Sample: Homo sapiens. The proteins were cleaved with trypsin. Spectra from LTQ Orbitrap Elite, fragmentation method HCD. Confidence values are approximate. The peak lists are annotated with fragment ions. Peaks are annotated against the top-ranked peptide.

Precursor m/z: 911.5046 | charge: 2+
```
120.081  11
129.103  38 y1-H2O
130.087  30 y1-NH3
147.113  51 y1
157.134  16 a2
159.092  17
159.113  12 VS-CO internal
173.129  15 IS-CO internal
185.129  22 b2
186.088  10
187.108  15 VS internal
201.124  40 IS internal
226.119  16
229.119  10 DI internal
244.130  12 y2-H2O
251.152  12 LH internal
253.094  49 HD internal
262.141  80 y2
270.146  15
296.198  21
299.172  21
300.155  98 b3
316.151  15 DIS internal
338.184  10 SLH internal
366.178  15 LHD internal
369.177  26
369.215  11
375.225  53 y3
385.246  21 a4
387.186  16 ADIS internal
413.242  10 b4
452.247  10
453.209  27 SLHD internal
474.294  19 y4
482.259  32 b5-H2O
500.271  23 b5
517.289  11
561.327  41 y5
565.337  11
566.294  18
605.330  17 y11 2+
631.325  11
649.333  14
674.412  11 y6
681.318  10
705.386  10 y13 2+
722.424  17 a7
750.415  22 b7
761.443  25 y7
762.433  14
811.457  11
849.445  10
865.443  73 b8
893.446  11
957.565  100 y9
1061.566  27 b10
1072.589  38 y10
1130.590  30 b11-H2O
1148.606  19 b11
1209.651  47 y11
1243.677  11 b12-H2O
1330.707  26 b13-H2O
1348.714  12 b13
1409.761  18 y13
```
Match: LADISLHDPVSISVLDK
Probability correct: 99%
Intensity explained: 82% | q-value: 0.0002 | Protein's organism: Homo sapiens | Observed mass: 1820.995 Da | Residues the ladder does not order: L1-A2, P9-V10